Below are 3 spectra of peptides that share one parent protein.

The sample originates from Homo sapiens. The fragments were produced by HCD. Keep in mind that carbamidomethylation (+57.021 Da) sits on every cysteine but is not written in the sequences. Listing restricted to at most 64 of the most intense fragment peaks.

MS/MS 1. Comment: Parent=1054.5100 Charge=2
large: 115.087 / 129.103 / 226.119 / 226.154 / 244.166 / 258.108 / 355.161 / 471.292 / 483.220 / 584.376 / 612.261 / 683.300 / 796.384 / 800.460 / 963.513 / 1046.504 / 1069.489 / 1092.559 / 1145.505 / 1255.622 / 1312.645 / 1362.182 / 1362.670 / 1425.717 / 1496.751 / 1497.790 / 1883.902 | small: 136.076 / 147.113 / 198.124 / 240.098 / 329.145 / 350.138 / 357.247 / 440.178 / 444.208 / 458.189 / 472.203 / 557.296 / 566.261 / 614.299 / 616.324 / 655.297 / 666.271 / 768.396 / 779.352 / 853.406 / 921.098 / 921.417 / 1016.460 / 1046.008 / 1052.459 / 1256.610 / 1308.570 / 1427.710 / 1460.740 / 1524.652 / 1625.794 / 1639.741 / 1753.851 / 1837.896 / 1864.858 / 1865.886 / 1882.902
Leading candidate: PQEQEAIGYEYSEINIPK (confident)
Fragment annotation: 129.103 y1-H2O | 136.076 imm(Y) | 147.113 y1 | 198.124 a2 | 226.119 b2 | 226.154 y2-H2O | 240.098 int. QE-H2O | 244.166 y2 | 258.108 int. QE | 329.145 int. QEA | 355.161 b3 | 357.247 y3 | 444.208 int. SEIN | 458.189 int. EQEA | 471.292 y4 | 483.220 b4 | 584.376 y5 | 612.261 b5 | 666.271 b6-NH3 | 683.300 b6 | 779.352 b7-NH3 | 796.384 b7 | 800.460 y7 | 853.406 b8 | 963.513 y8 | 1016.460 b9 | 1046.008 precursor-NH3²⁺ | 1046.504 precursor-NH3²⁺ M+1 | 1092.559 y9 | 1145.505 b10 | 1255.622 y10 | 1308.570 b11 | 1312.645 y11 | 1425.717 y12 | 1496.751 y13 | 1524.652 b13 | 1625.794 y14 | 1753.851 y15 | 1864.858 b16 | 1865.886 y16-NH3 | 1882.902 y16 | 1883.902 y16 M+1

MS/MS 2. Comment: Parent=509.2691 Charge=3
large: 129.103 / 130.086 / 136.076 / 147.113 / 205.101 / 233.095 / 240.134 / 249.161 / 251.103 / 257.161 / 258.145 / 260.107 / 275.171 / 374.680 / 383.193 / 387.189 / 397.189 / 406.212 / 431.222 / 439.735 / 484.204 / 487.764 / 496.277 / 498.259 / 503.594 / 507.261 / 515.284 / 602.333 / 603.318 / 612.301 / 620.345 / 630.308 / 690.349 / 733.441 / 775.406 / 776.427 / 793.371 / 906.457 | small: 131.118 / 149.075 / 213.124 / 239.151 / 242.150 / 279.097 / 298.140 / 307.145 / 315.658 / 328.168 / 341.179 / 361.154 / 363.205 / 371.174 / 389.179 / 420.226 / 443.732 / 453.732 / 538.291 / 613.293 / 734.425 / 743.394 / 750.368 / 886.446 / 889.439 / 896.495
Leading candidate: KEQ(deam)KDYLLTMQK (confident)
Fragment annotation: 129.103 y1-H2O | 130.086 y1-NH3 | 136.076 imm(Y) | 147.113 y1 | 205.101 int. TM-CO | 233.095 int. TM | 240.134 b2-H2O | 251.103 int. DY-CO | 257.161 y2-H2O | 258.145 b2 | 260.107 int. MQ | 275.171 y2 | 279.097 int. DY | 307.145 b5-NH3²⁺ | 315.658 b5²⁺ | 361.154 int. TMQ | 387.189 b3 | 397.189 b6²⁺ | 406.212 y3 | 453.732 b7²⁺ | 498.259 b4-NH3 | 503.594 precursor-NH3³⁺ | 507.261 y4 | 515.284 b4 | 602.333 y5-H2O | 603.318 y5-NH3 | 612.301 b5-H2O | 620.345 y5 | 630.308 b5 | 690.349 b11²⁺ | 793.371 b6 | 889.439 b7-NH3 | 896.495 y7 | 906.457 b7

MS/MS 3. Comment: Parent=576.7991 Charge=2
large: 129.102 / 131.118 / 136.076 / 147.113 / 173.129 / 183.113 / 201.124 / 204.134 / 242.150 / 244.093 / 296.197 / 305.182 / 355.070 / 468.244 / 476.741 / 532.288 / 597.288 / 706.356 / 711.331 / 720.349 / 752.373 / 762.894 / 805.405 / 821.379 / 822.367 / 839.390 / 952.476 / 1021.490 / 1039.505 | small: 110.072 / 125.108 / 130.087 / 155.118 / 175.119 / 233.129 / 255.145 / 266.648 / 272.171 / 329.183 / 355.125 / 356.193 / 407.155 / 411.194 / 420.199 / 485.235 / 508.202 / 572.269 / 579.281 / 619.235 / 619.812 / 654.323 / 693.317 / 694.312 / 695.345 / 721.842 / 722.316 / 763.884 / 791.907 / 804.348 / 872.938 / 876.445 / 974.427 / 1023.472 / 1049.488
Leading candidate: LSLQNEYTGK (confident)
Fragment annotation: 129.102 y1-H2O | 130.087 y1-NH3 | 136.076 imm(Y) | 147.113 y1 | 173.129 a2 | 183.113 b2-H2O | 201.124 b2 | 204.134 y2 | 242.150 int. LQ | 244.093 int. NE | 296.197 b3-H2O | 305.182 y3 | 329.183 int. SLQ | 356.193 int. LQN | 407.155 int. NEY | 411.194 y7-H2O²⁺ | 420.199 y7²⁺ | 468.244 y4 | 476.741 y8²⁺ | 485.235 int. LQNE | 508.202 int. NEYT | 579.281 y5-H2O | 597.288 y5 | 693.317 y6-H2O | 711.331 y6 | 821.379 y7-H2O | 822.367 y7-NH3 | 839.390 y7 | 952.476 y8 | 1021.490 y9-H2O | 1039.505 y9

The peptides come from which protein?
Sialic acid-binding Ig-like lectin 12 (SIGLEC12, Q96PQ1).

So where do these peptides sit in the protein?
KEQKDYLLTMQK (19-30), LSLQNEYTGK (461-470), PQEQEAIGYEYSEINIPK (578-595).

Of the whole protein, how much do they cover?
7% of the protein: 40 of 595 residues.